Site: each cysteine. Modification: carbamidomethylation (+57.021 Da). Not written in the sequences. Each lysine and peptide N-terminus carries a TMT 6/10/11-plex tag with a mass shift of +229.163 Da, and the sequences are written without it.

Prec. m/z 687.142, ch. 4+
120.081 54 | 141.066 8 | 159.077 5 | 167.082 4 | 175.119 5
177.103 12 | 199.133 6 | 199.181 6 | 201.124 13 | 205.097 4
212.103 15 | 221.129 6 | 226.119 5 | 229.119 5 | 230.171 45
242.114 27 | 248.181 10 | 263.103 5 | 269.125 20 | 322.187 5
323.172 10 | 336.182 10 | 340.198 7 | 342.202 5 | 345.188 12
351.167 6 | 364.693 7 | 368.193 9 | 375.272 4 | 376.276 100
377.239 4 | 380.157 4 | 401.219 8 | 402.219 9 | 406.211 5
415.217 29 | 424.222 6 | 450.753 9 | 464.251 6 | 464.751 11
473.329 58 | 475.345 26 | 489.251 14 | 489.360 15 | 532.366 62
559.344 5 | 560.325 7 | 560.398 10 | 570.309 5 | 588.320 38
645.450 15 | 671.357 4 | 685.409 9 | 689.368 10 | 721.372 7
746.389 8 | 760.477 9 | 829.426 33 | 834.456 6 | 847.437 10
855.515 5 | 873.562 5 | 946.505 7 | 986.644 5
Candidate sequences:
1) GDSVTGTVLGFEPNGVLIDIGVK | firm
Modified residues: only the fixed ones | From protein: S1 motif domain-containing protein (EMIHUDRAFT_69198, R1B4C7) | Residues: 40-62 | Protein's organism: Emiliania huxleyi | Precursor neutral mass: 2744.539 Da | Residues whose order the peaks leave open: G1-D2, L9-V16
Identified fragments:
m/z 376.276: y(1)
m/z 475.345: y(2)
m/z 532.366: y(3)
m/z 645.450: y(4)
m/z 760.477: y(5)
m/z 873.562: y(6)
m/z 986.644: y(7)
m/z 402.219: b(2)
m/z 489.251: b(3)
m/z 588.320: b(4)
m/z 689.368: b(5)
m/z 746.389: b(6)
m/z 847.437: b(7)
m/z 946.505: b(8)
m/z 570.309: b(4)-H2O
m/z 671.357: b(5)-H2O
m/z 829.426: b(7)-H2O
m/z 560.325: a(4)
m/z 141.066: int(TG-H2O)
m/z 159.077: int(TG)
m/z 177.103: int(GF-CO)
m/z 201.124: int(VT)
m/z 205.097: int(GF)
m/z 212.103: int(PN)
m/z 229.119: int(ID)
m/z 269.125: int(PNG)
m/z 342.202: int(LID)
m/z 368.193: int(PNGV)
m/z 120.081: imm. F
m/z 230.171: tag ion

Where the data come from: The biological source of the sample is Emiliania huxleyi. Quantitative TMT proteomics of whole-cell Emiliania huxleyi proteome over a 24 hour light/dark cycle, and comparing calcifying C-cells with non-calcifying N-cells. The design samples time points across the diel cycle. The peptides result from digestion with trypsin. Acquisition details: instrument Q Exactive HF, fragmentation HCD.